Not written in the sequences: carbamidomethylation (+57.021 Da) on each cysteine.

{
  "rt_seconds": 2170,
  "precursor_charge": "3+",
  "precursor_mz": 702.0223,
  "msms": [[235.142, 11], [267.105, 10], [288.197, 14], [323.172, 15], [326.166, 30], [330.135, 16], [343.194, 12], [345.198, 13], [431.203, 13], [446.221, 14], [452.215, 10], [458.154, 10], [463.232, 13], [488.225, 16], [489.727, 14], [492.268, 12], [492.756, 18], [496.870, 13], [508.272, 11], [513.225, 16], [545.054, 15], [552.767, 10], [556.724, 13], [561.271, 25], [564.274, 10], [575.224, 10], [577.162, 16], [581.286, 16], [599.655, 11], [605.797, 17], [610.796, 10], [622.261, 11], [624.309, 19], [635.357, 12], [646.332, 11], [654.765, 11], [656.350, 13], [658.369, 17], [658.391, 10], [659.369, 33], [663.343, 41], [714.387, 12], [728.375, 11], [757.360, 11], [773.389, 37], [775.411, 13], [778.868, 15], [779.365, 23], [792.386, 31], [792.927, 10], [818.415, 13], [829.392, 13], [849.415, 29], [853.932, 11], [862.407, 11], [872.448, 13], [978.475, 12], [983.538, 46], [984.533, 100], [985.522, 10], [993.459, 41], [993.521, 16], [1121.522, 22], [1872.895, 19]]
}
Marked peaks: 658.37 is y6, 773.39 is y7 +D, 983.54 is y9 +PL, 492.27 is y9^2+, 267.11 is b2 +HE, 463.23 is b4 +PV, 564.27 is b5 +T, 663.34 is b6 +V, 792.39 is b7 +Q(deam), 849.42 is b8 +G, 993.46 is b10 +SG, 1121.52 is b11 +Q, 561.27 is b11^2+, 431.20 is y4-NH3, 323.17 is b6-H2O^2+, 488.23 is b10-H2O^2+
Peptide matches:
1. HEPVTVQ(deam)GSGQPLDPLMAAR (prob. 0.99)
Modifications: deamidation on Q7 | Elemental formula: C90H146N26O30S | Mass error: +1.5 ppm | Explained intensity: 33% | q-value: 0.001 | Order taken from the database: H1-E2, P3-V4, S9-G10, P12-L13, P15-R20

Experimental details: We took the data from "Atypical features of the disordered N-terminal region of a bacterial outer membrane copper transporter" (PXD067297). The sample was taken from Caulobacter vibrioides NA1000. Experimental condition: strain: NA1000; medium: PYE. Enzyme used for proteolysis: trypsin. What were the spectra measured on? timsTOF Pro.